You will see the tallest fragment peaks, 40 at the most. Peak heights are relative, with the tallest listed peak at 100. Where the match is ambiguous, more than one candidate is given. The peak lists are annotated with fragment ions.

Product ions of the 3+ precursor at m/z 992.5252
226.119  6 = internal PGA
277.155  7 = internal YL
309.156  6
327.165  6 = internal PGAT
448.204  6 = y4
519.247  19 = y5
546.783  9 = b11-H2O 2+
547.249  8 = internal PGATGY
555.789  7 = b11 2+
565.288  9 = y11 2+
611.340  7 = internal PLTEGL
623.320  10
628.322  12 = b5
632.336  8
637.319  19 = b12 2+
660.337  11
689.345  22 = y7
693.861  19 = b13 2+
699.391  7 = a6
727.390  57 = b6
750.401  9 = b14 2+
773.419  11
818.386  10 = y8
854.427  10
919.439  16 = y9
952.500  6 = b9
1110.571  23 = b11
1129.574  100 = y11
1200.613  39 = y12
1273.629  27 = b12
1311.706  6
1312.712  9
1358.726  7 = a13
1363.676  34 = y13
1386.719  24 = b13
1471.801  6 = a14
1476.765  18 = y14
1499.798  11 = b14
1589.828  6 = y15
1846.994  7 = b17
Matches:
1) VRWDAVPGATGYLILYAPLTEGLAGDEK | 99%
Formula: C137H211N33O41; Precursor mass error: +3.3 ppm; Intensity explained: 89%; Bonds covered: 15 of 27; Source protein: Collagen alpha-1(XIV) chain (Col14a1, Q80X19); Neutral mass: 2974.554 Da

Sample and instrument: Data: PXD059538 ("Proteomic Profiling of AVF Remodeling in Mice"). The sample was sourced from Mus musculus. Digestion was done with trypsin. Data were collected on Q Exactive HF.